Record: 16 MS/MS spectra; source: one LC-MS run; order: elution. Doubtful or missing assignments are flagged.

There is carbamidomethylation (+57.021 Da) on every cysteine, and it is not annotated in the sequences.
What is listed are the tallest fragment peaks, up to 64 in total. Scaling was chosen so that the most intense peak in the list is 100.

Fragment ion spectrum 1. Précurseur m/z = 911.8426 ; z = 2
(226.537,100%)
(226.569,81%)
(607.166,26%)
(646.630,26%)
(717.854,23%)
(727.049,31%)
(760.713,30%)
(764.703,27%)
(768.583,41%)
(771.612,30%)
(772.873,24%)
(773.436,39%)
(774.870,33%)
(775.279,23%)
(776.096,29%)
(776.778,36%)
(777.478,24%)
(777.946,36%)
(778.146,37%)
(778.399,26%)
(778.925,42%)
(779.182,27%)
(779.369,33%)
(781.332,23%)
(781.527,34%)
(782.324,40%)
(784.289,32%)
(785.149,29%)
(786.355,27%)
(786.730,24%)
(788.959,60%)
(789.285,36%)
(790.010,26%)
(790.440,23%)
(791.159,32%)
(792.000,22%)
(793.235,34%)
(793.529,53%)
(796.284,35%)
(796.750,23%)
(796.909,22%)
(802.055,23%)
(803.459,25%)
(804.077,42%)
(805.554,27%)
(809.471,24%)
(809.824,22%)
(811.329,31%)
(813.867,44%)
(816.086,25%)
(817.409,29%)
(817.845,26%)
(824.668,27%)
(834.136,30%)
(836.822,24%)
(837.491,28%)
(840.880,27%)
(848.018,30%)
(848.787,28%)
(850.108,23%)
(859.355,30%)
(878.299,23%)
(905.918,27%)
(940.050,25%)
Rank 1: no peptide assigned

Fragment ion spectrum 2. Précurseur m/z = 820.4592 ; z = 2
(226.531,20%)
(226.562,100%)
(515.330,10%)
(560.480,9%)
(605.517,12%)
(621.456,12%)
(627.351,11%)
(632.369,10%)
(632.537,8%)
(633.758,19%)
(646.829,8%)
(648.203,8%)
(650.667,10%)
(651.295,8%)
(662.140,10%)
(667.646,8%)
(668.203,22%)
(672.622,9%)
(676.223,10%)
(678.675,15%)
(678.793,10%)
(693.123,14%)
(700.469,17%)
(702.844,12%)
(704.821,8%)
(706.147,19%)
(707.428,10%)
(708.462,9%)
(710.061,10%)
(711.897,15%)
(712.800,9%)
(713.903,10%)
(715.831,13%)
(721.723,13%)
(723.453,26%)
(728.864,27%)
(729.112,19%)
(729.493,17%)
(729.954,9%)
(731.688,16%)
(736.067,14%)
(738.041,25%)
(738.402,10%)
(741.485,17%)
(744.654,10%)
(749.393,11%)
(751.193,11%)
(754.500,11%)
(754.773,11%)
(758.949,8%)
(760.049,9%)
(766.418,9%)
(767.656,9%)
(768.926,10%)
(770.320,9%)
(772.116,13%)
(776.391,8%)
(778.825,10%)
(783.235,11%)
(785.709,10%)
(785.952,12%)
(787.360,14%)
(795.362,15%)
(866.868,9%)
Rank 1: unidentified

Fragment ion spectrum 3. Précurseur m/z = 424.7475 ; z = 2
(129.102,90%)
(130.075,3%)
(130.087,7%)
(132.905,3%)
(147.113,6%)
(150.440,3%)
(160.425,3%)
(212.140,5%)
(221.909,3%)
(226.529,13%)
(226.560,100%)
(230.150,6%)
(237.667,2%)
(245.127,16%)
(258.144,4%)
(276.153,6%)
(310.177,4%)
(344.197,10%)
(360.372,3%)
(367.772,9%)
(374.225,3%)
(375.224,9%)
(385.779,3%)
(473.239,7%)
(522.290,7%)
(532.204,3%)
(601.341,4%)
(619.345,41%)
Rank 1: TKPFVEK
Match confidence: high, 98%
Molecular formula: C40H65N9O11 | Monoisotopic mass: 847.4804 Da | Order taken from the database: none
Interpreted peaks:
- y1-H2O+, 129.10
- y1-NH3+, 130.09
- y1+, 147.11
- b2-H2O+, 212.14
- b2+, 230.15
- y2-H2O+, 258.14
- y2+, 276.15
- y5++, 310.18
- int. PFV, 344.20
- y6++, 374.23
- y3+, 375.22
- int. PFVE, 473.24
- y4+, 522.29
- y5-H2O+, 601.34
- y5+, 619.35

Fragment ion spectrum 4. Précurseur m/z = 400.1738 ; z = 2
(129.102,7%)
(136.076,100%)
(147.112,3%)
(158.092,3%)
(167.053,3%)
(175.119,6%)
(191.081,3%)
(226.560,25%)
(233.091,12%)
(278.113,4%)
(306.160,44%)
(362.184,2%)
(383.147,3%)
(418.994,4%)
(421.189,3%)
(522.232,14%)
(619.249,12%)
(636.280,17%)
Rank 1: not identified

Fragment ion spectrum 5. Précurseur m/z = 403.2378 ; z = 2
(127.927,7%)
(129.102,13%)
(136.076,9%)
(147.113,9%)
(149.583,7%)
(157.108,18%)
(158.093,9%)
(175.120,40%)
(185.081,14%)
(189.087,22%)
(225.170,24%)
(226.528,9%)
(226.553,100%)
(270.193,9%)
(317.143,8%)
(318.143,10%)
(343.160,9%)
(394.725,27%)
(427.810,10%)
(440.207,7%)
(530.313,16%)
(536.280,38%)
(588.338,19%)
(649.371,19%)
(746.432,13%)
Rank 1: unidentified

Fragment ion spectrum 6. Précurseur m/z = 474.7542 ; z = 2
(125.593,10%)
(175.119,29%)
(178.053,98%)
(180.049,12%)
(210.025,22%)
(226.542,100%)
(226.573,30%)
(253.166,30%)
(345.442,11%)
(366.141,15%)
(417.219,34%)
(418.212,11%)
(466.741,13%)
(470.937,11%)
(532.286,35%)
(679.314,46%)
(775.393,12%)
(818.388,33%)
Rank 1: IRFDQNR
Match confidence: fairly high, 85%
Molecular formula: C40H65N15O12 | Monoisotopic mass: 947.4937 Da | Order taken from the database: F3-D4, Q5-N6
Interpreted peaks:
- y1+, 175.12
- b2-NH3+, 253.17
- y3+, 417.22
- y6++, 418.21
- b4+, 532.29
- y5+, 679.31
- y6-NH3+, 818.39

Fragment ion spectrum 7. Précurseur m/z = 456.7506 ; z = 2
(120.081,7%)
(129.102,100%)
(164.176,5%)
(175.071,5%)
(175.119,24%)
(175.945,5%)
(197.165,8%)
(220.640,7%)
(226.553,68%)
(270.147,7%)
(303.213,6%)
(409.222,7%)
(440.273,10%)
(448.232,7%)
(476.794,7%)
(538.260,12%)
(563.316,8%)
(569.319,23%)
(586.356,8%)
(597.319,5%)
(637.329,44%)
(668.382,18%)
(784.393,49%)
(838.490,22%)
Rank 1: KFVEAYR
Match confidence: fairly high, 95%
Molecular formula: C43H65N11O11 | Monoisotopic mass: 911.4865 Da | Order taken from the database: A5-Y6
Interpreted peaks:
- imm F, 120.08
- y1+, 175.12
- y3+, 409.22
- parent-NH3++, 448.23
- y4+, 538.26
- y5+, 637.33
- y6+, 784.39
Further peaks fit a co-eluting peptide: KLSSLGLVEHKR, charge 3, m/z 456.28; its peaks: y2+ 303.21, y3+ 440.27, b6+ 586.36, y5+ 668.38, y7+ 838.49

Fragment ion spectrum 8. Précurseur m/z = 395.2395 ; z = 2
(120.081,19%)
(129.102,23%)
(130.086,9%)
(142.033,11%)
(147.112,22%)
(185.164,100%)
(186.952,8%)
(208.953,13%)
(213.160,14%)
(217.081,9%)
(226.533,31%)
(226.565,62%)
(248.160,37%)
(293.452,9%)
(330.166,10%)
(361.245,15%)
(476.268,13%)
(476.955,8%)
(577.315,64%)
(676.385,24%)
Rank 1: LVTDLTK
Match confidence: fairly high, 95%
Molecular formula: C35H64N8O12 | Monoisotopic mass: 788.4644 Da | Order taken from the database: none
Interpreted peaks:
- y1-H2O+, 129.10
- y1-NH3+, 130.09
- y1+, 147.11
- a2+, 185.16
- b2+, 213.16
- int. TD, 217.08
- y2+, 248.16
- int. TDL, 330.17
- y3+, 361.25
- y4+, 476.27
- y5+, 577.32
- y6+, 676.39

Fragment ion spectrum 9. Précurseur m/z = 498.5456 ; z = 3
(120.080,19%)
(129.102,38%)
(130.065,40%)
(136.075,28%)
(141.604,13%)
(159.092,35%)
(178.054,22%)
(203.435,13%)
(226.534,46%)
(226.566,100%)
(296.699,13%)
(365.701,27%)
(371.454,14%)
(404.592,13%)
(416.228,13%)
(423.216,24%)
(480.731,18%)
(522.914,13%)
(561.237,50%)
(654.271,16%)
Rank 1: not identified

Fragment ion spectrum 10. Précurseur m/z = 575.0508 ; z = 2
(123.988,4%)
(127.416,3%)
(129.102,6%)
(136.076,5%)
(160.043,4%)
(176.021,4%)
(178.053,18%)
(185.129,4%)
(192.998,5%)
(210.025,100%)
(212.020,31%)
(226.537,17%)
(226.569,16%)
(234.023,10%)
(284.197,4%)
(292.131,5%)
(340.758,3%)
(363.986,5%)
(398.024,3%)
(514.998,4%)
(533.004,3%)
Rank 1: no peptide assigned

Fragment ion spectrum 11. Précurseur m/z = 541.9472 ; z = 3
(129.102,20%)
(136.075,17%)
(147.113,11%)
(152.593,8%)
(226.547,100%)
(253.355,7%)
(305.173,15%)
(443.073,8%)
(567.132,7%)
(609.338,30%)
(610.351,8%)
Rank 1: EKEKEEEIPFFAK
Match confidence: low, 60%
Interpreted peaks:
- y1-H2O+, 129.10
- y1+, 147.11
- y5++, 305.17
- y5+, 609.34

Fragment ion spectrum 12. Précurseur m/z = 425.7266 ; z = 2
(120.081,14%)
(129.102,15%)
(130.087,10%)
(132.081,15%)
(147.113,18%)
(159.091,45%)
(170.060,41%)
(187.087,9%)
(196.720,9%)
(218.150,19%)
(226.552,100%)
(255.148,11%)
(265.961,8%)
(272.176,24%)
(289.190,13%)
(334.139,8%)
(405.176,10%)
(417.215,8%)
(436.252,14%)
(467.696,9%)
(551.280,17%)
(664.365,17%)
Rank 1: WIDFAAK
Match confidence: high, 99%
Molecular formula: C42H59N9O10 | Monoisotopic mass: 849.4385 Da | Order taken from the database: none
Interpreted peaks:
- imm F, 120.08
- y1-H2O+, 129.10
- y1-NH3+, 130.09
- y1+, 147.11
- imm W, 159.09
- y2+, 218.15
- a2+, 272.18
- y3+, 289.19
- int. DFA, 334.14
- int. DFAA, 405.18
- parent-NH3++, 417.22
- y4+, 436.25
- y5+, 551.28
- y6+, 664.37

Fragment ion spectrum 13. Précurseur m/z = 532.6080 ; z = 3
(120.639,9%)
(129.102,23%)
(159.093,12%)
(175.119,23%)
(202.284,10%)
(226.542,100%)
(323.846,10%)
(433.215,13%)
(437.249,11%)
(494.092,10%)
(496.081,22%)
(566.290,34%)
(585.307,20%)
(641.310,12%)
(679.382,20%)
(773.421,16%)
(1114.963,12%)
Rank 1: TKQEIDAMIEYVR
Match confidence: fairly high, 90%
Molecular formula: C69H114N18O23S | Monoisotopic mass: 1594.8025 Da | Order taken from the database: T1-M8, Y11-V12
Interpreted peaks:
- y1+, 175.12
- y3+, 437.25
- y4+, 566.29
- y5+, 679.38

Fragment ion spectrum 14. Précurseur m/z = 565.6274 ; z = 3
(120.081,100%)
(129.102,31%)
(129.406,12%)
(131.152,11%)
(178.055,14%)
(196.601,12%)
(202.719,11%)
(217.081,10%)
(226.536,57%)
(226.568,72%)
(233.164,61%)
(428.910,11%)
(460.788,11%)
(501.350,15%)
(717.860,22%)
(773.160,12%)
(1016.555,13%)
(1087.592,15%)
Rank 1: FIESMAEIEKQLEK
Match confidence: low, 60%
Interpreted peaks:
- imm F, 120.08
- y1-H2O+, 129.10
- int. ES, 217.08
- a2+, 233.16
- y12++, 717.86
- y8+, 1016.56
- y9+, 1087.59

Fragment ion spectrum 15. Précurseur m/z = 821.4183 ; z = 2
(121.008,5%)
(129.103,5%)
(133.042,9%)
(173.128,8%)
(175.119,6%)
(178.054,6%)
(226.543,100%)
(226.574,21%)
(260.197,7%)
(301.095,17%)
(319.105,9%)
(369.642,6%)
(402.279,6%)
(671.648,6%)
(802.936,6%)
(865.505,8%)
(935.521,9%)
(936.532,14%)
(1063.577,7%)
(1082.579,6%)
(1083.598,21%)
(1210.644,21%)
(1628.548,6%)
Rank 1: GTCIFEQNGYIVIK
Match confidence: fairly high, 90%
Molecular formula: C74H116N18O22S | Monoisotopic mass: 1640.8232 Da | Order taken from the database: G1-C3, E6-V12, I13-K14
Interpreted peaks:
- y1-H2O+, 129.10
- imm C(cam), 133.04
- y2+, 260.20
- b3-H2O+, 301.10
- b3+, 319.11
- y9+, 1063.58
- y10+, 1210.64

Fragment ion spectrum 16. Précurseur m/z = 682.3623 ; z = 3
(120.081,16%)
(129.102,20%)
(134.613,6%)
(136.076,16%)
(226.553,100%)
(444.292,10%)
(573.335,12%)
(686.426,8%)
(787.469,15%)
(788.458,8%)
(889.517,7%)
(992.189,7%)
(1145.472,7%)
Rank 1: AKDFNLYFGTTTLELVGR
Match confidence: low, 60%
Interpreted peaks:
- imm F, 120.08
- imm Y, 136.08
- y4+, 444.29
- y5+, 573.34
- y6+, 686.43
- y7+, 787.47

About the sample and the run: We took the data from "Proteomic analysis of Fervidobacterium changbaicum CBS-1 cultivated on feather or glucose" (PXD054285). Species of origin: Fervidobacterium changbaicum. Conditions of this sample: strain: CBS-1; genome: CP026721. Proteins were cut into peptides with trypsin. Instrument | Orbitrap Exploris 480.